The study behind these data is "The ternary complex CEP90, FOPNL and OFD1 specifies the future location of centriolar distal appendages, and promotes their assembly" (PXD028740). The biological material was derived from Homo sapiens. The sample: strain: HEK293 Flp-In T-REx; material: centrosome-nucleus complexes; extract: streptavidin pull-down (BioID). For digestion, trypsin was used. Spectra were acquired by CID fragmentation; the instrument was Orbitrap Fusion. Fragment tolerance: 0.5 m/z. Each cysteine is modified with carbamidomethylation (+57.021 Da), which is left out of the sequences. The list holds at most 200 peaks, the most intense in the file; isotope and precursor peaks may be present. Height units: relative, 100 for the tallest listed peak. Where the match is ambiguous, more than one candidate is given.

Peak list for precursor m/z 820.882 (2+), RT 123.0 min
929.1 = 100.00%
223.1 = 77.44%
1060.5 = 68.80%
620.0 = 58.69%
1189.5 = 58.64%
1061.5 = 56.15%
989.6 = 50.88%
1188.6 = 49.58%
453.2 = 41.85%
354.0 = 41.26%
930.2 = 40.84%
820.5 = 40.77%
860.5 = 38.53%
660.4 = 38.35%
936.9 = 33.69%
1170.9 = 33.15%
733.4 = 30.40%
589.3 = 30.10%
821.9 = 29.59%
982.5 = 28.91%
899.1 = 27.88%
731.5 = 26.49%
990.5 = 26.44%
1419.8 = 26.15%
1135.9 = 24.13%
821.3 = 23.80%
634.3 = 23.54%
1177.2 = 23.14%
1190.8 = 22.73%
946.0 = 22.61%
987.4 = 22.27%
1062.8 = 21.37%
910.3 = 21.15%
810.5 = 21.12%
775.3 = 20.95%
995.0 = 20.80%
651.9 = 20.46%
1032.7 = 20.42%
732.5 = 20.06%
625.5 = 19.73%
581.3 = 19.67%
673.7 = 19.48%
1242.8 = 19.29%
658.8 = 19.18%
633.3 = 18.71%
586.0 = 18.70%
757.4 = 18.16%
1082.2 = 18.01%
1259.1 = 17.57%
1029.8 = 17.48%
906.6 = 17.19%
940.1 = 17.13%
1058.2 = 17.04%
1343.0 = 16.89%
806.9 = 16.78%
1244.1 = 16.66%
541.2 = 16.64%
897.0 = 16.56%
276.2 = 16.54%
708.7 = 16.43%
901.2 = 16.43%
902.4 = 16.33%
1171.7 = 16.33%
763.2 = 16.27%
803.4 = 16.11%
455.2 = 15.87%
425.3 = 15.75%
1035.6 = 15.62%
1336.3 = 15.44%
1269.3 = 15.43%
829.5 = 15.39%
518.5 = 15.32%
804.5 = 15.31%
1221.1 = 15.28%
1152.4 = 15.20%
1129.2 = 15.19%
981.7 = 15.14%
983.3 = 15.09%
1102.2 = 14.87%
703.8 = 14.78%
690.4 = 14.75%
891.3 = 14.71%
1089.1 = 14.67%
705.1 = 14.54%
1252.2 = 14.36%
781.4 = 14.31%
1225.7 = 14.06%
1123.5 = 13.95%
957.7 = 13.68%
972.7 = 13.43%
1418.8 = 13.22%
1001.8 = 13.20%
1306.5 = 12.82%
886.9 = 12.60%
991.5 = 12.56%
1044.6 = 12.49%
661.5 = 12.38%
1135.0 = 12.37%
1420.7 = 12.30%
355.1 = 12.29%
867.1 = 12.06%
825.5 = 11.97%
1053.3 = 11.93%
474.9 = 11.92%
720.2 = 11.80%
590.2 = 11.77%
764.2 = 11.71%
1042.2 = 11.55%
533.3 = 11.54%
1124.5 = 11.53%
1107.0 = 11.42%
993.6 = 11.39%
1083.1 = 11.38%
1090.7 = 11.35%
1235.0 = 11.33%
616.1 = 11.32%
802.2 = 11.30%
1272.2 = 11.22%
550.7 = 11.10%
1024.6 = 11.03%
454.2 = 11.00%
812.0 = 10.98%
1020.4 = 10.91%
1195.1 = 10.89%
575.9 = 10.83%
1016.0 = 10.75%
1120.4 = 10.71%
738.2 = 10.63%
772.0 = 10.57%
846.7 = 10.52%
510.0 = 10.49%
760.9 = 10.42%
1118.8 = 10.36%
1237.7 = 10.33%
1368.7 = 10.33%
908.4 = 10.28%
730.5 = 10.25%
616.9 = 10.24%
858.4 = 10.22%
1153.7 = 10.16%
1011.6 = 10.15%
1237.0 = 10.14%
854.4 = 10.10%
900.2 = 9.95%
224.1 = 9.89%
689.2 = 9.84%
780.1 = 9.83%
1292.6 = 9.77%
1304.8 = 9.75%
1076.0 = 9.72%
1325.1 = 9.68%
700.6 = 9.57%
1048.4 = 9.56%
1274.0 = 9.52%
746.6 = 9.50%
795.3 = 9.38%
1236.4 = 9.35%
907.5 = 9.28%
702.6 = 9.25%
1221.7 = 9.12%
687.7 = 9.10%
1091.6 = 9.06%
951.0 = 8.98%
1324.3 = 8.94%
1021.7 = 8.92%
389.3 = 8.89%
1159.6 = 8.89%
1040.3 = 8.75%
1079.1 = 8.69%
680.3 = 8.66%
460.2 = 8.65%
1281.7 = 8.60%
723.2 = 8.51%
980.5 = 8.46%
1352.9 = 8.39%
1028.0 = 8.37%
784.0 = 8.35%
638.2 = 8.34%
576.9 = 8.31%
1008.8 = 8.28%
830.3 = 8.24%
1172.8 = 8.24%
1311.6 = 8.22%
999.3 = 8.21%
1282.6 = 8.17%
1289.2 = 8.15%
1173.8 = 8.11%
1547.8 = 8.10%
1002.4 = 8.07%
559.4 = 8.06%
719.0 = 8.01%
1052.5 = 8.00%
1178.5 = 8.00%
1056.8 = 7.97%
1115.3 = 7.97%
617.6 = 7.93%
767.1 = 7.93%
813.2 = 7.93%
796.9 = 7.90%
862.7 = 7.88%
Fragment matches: b2 (223.1); y10 (1060.5); y10 iso1 (1061.5); y9 (989.6); y11 (1188.6); b4 (453.2); b3 (354.0); y8 (860.5); y6 (660.4); y5 (589.3); y7 (731.5); y9 iso1 (990.5); b6-H2O (634.3); b5 (581.3); y2 (276.2); b7 (781.4); b11 (1123.5); y13 (1418.8); y6 iso1 (661.5); b3 iso1 (355.1); y5 iso1 (590.2); b11 iso1 (1124.5); b4 iso1 (454.2); parent-H2O²⁺ (812.0); y3 (389.3); b10 (1052.5)
ID: EAMVQAEEAAAEITR + a sodium ion in place of a proton (+21.982 Da) (site open)
Confidence: 90%
Source protein: Nucleolar protein 56 (NOP56, O00567); Location: 423-437; Taxon: Homo sapiens; Measured neutral mass: 1639.749 Da